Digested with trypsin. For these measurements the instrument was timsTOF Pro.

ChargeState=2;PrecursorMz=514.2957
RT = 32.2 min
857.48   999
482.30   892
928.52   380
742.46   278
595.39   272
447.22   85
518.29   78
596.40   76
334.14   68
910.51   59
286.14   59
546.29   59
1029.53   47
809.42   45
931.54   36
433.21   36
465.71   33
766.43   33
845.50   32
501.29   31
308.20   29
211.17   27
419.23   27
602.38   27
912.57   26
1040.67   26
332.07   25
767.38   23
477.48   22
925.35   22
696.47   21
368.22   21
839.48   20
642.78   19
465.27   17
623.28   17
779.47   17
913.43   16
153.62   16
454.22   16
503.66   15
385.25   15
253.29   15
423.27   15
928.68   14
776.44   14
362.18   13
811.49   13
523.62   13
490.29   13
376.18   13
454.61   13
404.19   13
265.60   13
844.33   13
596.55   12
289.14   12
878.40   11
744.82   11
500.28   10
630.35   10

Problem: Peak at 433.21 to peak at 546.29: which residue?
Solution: Taking the difference yields 113.08, in agreement with leucine or isoleucine (L/I), residue mass 113.08.

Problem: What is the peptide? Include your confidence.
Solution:
* VADFLPPLR | 99%

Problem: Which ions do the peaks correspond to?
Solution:
y3+	385.25
y4+	482.30
y5+	595.39
y6+	742.46
y7+	857.48
y8+	928.52
b3+	286.14
b4+	433.21
b5+	546.29
y3-NH3+	368.22
y4-NH3+	465.27
y7-H2O+	839.48
y8-H2O+	910.51
a5+	518.29
internal LPP	308.20
internal ADF	334.14
internal ADFL	447.22

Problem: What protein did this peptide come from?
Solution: CAP-Gly domain-containing protein (PDIGIT_LOCUS1125, A0A9W4XPQ8), residues 1145 to 1153.